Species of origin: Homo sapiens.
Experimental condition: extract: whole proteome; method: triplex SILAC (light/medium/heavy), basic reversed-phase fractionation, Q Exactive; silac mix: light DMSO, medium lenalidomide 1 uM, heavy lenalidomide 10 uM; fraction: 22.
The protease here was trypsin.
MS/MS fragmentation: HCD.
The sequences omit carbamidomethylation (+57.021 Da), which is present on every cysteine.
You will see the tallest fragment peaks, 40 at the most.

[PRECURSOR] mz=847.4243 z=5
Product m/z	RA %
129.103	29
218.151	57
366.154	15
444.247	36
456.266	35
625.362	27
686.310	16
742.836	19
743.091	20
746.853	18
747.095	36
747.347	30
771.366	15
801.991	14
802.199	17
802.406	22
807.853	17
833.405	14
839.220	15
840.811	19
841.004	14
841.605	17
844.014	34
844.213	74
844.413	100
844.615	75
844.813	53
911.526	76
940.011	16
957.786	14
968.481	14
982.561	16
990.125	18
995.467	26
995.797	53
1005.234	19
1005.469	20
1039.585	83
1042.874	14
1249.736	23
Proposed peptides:
- NNHQEDKIEFDNEVDKVKQDANCVNPLGAPEKLPEAK 0.60
Measured neutral mass: 4232.085 Da
Ions assigned: 218.15 = y2; 444.25 = y4; 911.53 = y8; 456.27 = y8(2+); 982.56 = y9; 1039.59 = y10; 1249.74 = y12; 625.36 = y12(2+); 366.15 = b3; 742.84 = b12(2+); 995.47 = b25(3+); 129.10 = y1-H2O; 844.01 = parent-NH3(5+); 844.21 = parent-NH3(5+)+i; 844.41 = parent-NH3(5+)+2i; 844.62 = parent-NH3(5+)+3i; 995.80 = b25(3+)+i